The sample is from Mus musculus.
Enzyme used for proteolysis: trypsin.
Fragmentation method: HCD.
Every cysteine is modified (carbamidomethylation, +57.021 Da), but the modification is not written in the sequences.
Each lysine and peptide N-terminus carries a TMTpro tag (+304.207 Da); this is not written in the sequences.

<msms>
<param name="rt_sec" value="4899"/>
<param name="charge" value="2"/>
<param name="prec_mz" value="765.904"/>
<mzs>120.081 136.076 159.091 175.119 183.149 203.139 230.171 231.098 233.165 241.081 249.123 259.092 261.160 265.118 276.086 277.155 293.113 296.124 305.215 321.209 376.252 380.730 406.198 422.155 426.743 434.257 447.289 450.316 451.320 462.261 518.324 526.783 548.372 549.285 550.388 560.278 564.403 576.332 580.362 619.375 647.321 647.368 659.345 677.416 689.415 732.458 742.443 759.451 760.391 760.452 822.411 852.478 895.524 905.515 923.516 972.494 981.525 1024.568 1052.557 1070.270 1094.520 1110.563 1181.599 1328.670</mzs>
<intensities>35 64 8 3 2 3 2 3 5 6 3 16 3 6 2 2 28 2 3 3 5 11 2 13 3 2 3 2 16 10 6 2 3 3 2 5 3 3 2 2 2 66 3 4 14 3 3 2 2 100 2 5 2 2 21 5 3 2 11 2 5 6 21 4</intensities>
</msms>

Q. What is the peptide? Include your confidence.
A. AAAEIYEEFLA (high)

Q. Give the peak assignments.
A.
y2 203.139
b1 376.252
b2 447.289
b3 518.324
b4 647.368
b5 760.452
b6 923.516
b7 1052.557
b8 1181.599
b9 1328.670
b5-H2O 742.443
a4 619.375
a5 732.458
a6 895.524
a7 1024.568
EE-CO internal 231.098
FL-CO internal 233.165
EE-H2O internal 241.081
EE internal 259.092
FL internal 261.160
YE-CO internal 265.118
IY internal 277.155
YE internal 293.113
EIY internal 406.198
YEE internal 422.155
Imm-F 120.081
Imm-Y 136.076
intact tag 305.215

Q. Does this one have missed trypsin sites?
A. No.

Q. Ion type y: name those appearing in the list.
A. y2.

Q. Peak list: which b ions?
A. b1, b2, b3, b4, b5, b6, b7, b8 and b9.

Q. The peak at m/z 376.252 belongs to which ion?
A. The identity of the m/z 376.252 peak is b1: the first residue (A), charge 1+.